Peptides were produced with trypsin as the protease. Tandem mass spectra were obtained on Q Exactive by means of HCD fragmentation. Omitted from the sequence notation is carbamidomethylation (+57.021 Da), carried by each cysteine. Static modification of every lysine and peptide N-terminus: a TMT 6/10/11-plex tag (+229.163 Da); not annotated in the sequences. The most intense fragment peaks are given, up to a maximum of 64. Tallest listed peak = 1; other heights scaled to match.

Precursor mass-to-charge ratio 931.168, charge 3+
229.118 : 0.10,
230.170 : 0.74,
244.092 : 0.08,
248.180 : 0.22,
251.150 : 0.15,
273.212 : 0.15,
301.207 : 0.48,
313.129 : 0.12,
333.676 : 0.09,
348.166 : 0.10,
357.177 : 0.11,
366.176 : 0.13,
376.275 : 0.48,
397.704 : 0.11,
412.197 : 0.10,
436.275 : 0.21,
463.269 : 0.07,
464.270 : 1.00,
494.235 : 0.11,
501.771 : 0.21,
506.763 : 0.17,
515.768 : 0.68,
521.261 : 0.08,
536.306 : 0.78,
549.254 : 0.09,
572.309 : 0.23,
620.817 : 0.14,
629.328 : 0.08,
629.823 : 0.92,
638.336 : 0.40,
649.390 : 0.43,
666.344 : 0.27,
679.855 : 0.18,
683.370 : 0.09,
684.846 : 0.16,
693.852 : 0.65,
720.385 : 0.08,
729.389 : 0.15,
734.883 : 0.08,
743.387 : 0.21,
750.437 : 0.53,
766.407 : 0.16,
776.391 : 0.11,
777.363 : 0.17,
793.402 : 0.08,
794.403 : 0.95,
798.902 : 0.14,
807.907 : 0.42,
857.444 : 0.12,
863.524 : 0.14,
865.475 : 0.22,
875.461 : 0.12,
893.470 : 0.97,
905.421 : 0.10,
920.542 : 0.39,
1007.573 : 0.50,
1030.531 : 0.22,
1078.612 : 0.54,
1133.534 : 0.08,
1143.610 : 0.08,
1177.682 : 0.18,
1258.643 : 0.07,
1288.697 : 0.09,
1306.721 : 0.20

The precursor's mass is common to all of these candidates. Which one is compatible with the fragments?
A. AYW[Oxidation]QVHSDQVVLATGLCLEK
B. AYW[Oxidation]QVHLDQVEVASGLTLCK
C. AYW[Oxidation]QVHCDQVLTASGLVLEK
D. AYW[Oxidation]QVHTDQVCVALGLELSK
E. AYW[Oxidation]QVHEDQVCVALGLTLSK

B
Per candidate, the matched b and y ions number 8 for A, 25 for B, 8 for C, 8 for D and 8 for E.

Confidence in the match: good
Assigned peaks:
229.118: internal LD
230.170: cleaved tag
244.092: internal DQ
251.150: internal HL
273.212: a1
301.207: b1
357.177: internal LDQ
366.176: internal HLD
376.275: y1
436.275: a2
464.270: b2
494.235: internal HLDQ
506.763: b6-H2O++
515.768: b6++
536.306: y2
572.309: b7++
620.817: b8-H2O++
629.823: b8++
649.390: y3
666.344: b3
684.846: b9-H2O++
693.852: b9++
743.387: b10++
750.437: y4
766.407: a4
776.391: b4-H2O
794.403: b4
798.902: b11-H2O++
807.907: b11++
857.444: b12++
863.524: y5
865.475: a5
875.461: b5-H2O
893.470: b5
920.542: y6
1007.573: y7
1030.531: b6
1078.612: y8
1143.610: b7
1177.682: y9
1258.643: b8
1306.721: y10